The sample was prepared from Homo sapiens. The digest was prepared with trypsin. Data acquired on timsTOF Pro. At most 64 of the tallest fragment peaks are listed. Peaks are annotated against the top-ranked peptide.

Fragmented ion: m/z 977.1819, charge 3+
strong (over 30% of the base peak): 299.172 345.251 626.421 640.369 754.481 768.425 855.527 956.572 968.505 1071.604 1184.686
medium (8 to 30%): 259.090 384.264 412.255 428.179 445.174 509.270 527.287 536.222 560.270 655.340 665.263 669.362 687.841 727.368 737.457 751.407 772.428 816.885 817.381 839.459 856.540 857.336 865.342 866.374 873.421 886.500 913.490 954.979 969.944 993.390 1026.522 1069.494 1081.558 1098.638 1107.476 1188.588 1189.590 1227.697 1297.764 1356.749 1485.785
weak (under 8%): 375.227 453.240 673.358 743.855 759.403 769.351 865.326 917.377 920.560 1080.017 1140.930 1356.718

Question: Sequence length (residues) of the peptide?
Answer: Residue count: 26.

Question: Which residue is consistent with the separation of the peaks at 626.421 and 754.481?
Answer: For a gap of 128.060, the match is glutamine (Q), with residue mass 128.059.

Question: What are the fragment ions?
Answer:
y(3)	345.251
y(6)	626.421
y(7)	754.481
y(8)	855.527
y(9)	956.572
y(10)	1071.604
y(11)	1184.686
y(12)	1297.764
y(19)++	1081.558
b(3)	299.172
b(4)	412.255
b(5)	527.287
b(6)	640.369
b(7)	768.425
b(8)	839.459
b(9)	968.505
b(11)	1188.588
y(7)-NH3	737.457
y(24)-H2O++	1356.718
b(5)-H2O	509.270
b(7)-NH3	751.407
int EE	259.090
int WEE	445.174
b(11) 13C	1189.590

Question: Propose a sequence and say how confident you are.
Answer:
#1 AQVIDLQAEGYWEELLDTTQPAIVVK (prob. 0.99)

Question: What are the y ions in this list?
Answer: y3, y6, y7, y8, y9, y10, y11, y12 and y19.

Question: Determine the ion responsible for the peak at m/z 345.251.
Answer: m/z 345.251 is identified as y(3), representing the last 3 residues (VVK), charge 1+.